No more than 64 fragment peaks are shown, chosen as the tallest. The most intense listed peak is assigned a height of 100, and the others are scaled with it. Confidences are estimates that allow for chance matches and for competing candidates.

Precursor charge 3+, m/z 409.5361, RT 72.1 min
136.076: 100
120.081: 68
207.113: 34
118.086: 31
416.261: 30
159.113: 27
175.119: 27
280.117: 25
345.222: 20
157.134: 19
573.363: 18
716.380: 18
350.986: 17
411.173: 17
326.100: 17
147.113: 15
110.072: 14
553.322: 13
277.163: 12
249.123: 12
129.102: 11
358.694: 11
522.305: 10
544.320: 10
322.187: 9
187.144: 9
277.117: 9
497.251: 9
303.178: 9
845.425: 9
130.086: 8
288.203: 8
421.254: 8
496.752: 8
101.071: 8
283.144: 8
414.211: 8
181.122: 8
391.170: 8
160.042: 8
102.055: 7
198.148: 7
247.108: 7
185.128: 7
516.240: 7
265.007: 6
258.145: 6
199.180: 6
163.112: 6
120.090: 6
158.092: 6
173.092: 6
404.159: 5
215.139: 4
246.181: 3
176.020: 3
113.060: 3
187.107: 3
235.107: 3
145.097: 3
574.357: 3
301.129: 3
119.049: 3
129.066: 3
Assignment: AYFEYHLQR (prob. 0.99)
Modified residues: none
Calculated mass: 1225.5880 Da
Intensity explained: 50%
Precursor neutral mass: 1225.586 Da
Order not fixed by the main ion series: A1-Y2
What each peak is: 175.119 = y_1+, 303.178 = y_2+, 416.261 = y_3+, 553.322 = y_4+, 277.163 = y_4++, 716.380 = y_5+, 358.694 = y_5++, 845.425 = y_6+, 496.752 = y_7++, 235.107 = b_2+, 158.092 = y_1-NH3+, 414.211 = y_6-H2O++, 207.113 = a_2+, 249.123 = FE-CO internal, 277.117 = FE internal, 301.129 = YH internal, 101.071 = imm Q, 102.055 = imm E, 110.072 = imm H, 120.081 = imm F, 136.076 = imm Y, 497.251 = y_7++ iso1

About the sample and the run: For digestion, trypsin was used. Spectra were acquired by HCD fragmentation; the instrument was Q Exactive HF.